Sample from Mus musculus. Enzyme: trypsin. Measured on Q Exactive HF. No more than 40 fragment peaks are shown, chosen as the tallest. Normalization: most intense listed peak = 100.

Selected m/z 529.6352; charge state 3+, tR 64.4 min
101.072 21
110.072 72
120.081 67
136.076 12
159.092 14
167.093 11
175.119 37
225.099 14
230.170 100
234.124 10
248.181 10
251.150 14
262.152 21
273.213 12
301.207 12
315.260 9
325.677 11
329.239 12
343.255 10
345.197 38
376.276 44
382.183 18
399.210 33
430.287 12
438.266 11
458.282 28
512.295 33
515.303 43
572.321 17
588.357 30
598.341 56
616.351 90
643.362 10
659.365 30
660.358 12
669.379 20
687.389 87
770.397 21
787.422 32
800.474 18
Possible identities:
- (tmt)-DIGTAIQFLHSR [0.99]
PTMs: a TMT 6/10/11-plex tag on the N-terminus
Molecular formula: C68[13C]4H116N19[15N]O20
Error: +3.7 ppm
Bond coverage: 11 of 11
Protein's organism: Mus musculus
Marked peaks:
101.072 21 Imm-Q
110.072 72 Imm-H
120.081 67 Imm-F
136.076 12 ?
159.092 14 ?
167.093 11 ?
175.119 37 y1
225.099 14 internal HS
230.170 100 tag ion
234.124 10 ?
248.181 10 ?
251.150 14 internal LH
262.152 21 y2
273.213 12 ?
301.207 12 ?
315.260 9 ?
325.677 11 ?
329.239 12 ?
343.255 10 ?
345.197 38 b1
376.276 44 ?
382.183 18 y3-NH3
399.210 33 y3
430.287 12 a2
438.266 11 ?
458.282 28 b2
512.295 33 y4
515.303 43 b3
572.321 17 ?
588.357 30 a4
598.341 56 b4-H2O
616.351 90 b4
643.362 10 ?
659.365 30 y5
660.358 12 ?
669.379 20 b5-H2O
687.389 87 b5
770.397 21 y6-NH3
787.422 32 y6
800.474 18 b6